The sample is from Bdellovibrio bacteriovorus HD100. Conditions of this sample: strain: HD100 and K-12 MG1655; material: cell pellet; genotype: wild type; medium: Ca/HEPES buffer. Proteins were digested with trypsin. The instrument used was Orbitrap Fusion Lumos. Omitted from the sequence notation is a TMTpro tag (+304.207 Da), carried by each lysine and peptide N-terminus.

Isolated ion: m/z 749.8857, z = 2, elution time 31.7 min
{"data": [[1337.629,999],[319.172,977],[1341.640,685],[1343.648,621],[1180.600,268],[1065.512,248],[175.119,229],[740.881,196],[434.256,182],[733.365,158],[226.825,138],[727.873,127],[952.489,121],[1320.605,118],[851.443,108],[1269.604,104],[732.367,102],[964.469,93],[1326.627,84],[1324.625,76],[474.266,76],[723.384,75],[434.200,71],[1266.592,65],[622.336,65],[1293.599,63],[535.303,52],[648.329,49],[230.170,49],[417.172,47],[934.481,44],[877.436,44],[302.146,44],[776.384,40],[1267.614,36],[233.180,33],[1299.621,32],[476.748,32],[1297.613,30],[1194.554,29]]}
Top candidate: ETSTQTIDSGR (confidence 0.99)
Molecular formula: C54[13C]7H104N16[15N]2O25 | Protein: Outer membrane protein beta-barrel domain-containing protein (Bd2526, Q6MK84) | Species: Bdellovibrio bacteriovorus | Observed mass: 1497.757 Da
Fragment ions: y3 at 319.172, b8 at 1180.600, y10 at 1065.512, y1 at 175.119, p-H2O++ at 740.881, b1 at 434.256, b6 at 952.489, b5 at 851.443, y9 at 964.469, b4 at 723.384, y4 at 434.200, b3 at 622.336, b2 at 535.303, y6 at 648.329, y4-NH3 at 417.172, b6-H2O at 934.481, y8 at 877.436, y3-NH3 at 302.146, y7 at 776.384